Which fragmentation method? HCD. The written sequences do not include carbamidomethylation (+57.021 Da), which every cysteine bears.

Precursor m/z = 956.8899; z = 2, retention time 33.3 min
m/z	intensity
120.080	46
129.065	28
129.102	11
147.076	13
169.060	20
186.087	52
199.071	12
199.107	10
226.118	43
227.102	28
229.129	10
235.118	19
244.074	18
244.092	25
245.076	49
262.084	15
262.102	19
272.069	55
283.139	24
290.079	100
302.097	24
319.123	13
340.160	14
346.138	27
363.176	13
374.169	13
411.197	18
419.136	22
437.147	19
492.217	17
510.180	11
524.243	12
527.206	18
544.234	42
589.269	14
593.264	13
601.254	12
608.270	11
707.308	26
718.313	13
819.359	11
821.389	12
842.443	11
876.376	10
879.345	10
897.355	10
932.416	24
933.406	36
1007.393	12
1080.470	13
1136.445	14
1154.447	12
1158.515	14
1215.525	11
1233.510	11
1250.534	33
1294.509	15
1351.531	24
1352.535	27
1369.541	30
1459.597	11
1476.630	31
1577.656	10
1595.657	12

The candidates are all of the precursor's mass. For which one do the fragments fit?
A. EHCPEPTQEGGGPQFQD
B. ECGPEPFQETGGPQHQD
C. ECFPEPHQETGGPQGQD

ECFPEPHQETGGPQGQD, listed as C. Matched b and y ions by option: 1 for A, 2 for B and 11 for C.

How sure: 0.99
Identified fragments: y2 262.102, y3 319.123, y5 544.234, y6 601.254, y12 1250.534, y14 1476.630, b2 290.079, b3 437.147, b7 897.355, b9 1154.447, b12 1369.541, y2-H2O 244.092, y2-NH3 245.076, y3-NH3 302.097, y5-NH3 527.206, y12-NH3 1233.510, y14-NH3 1459.597, b2-H2O 272.069, b3-H2O 419.136, b7-H2O 879.345, b8-H2O 1007.393, b9-H2O 1136.445, b11-H2O 1294.509, b12-H2O 1351.531, a2 262.084, int. QG 186.087, int. PE-CO 199.107, int. PQ 226.118, int. PE 227.102, int. PH 235.118, int. GPQ 283.139, int. GGPQ 340.160, int. PHQ 363.176, int. FPE 374.169, int. PQGQ 411.197, int. EPHQ 492.217, int. PEPHQ 589.269, int. PHQET 593.264, int. PEPHQE 718.313, immonium F 120.080, b12-H2O iso1 1352.535